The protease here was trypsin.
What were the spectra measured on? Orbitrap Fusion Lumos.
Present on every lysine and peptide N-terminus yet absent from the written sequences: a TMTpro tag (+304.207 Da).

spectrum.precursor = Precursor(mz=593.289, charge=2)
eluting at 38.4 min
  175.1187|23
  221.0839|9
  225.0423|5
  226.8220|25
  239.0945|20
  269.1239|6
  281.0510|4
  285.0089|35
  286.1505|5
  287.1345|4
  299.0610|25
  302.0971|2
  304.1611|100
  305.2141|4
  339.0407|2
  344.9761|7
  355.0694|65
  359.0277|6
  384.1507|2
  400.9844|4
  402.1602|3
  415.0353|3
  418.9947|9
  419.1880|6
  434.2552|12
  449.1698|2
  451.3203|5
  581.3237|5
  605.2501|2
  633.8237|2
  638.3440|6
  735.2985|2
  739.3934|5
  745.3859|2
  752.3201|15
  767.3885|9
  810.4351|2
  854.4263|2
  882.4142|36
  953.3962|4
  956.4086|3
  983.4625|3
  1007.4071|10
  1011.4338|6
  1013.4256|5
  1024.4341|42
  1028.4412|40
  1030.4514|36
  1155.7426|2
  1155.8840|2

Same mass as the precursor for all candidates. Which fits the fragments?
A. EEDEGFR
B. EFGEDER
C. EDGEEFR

The answer is EFGEDER, option B. Per candidate, the matched b and y ions number 3 for A, 10 for B and 3 for C.

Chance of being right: 99%
Assigned peaks:
304.16 → y(2)
882.41 → b(5)
175.12 → y(1)
752.32 → y(6)
434.26 → b(1)
767.39 → b(4)
638.34 → b(3)
419.19 → y(3)
286.15 → y(2)-H2O
581.32 → b(2)
739.39 → a(4)
287.13 → y(2)-NH3
305.21 → tag ion
402.16 → y(3)-NH3
302.10 → internal GED
605.25 → y(5)
735.30 → y(6)-NH3